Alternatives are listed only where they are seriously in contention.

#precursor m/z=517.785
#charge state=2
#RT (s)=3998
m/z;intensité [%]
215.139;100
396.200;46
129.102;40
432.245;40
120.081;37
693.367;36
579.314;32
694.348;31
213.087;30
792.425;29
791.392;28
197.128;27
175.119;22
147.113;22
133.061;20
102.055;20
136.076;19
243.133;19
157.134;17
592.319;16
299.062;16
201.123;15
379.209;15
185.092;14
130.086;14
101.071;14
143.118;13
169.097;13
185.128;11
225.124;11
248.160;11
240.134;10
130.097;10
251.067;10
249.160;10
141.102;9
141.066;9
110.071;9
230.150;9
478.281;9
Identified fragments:
175.119 y1
379.209 y3
478.281 y4
592.319 y5
693.367 y6
243.133 b2
225.124 b2-H2O
102.055 a1
215.139 a2
120.081 Imm-F
Rank 1: ELVTNVGFR, probability 0.99
Matched intensity: 33%
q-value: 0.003
Protein: Hyaluronan/mRNA-binding protein domain-containing protein (D9Q98_008216, A0A9D4TGA8)
Location: 259-267
Species: Chlorella vulgaris
Order not fixed by the main ion series: E1-L2, G7-F8

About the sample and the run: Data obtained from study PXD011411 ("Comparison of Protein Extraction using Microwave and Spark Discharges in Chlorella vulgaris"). The sample originates from Chlorella vulgaris. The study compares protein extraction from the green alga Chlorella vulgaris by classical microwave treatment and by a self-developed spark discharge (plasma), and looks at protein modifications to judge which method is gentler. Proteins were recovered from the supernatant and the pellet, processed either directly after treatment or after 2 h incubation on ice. Sample conditions: material: whole cells; treatment: spark discharge; extract: pellet; time: directly processed. The protease used was trypsin. Recorded with HCD fragmentation (instrument: Q Exactive).